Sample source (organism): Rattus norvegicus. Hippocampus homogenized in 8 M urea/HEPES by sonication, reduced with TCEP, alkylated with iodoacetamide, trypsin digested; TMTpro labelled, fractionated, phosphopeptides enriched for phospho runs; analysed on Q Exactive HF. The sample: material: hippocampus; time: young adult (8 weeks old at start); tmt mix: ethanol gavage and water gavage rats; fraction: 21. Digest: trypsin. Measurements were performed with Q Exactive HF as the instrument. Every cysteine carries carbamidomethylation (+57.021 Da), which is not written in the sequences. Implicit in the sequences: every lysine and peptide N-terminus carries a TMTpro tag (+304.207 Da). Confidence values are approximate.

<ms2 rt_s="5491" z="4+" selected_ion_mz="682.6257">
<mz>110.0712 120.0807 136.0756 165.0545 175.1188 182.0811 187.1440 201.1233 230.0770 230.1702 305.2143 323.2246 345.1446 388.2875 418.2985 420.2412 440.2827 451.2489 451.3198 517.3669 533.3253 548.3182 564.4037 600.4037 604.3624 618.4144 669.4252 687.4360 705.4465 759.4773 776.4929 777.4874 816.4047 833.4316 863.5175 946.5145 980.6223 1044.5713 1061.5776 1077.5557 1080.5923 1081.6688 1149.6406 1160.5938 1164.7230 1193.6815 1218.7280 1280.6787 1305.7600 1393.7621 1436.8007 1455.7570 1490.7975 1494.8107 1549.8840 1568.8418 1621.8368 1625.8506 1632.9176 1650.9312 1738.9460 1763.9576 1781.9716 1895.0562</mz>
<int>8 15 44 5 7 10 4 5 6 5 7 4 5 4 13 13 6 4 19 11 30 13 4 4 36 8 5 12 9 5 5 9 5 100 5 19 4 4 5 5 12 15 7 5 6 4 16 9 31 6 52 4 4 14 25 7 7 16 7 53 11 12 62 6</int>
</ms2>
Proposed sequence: DLANDIMTLMSHTKPYIR
Reliability: 0.99
PTMs: only the fixed ones
Theoretical neutral mass: 2726.4745 Da
Cleavages seen: 14 of 17
Protein: AP-3 complex subunit delta-1 (Ap3d1, F7F0K5)
Species: Rattus norvegicus
Peak labels: 110.0712 imm. H, 136.0756 imm. Y, 175.1188 y1, 230.0770 int. ND, 305.2143 tag ion, 420.2412 b1, 533.3253 b2, 548.3182 y4, 604.3624 b3, 816.4047 b5-NH3, 833.4316 b5, 946.5145 b6, 980.6223 y5, 1077.5557 b7, 1081.6688 y6, 1160.5938 b8-H2O, 1218.7280 y7, 1305.7600 y8, 1436.8007 y9, 1549.8840 y10, 1632.9176 y11-H2O, 1650.9312 y11, 1763.9576 y12-H2O, 1781.9716 y12, 1895.0562 y13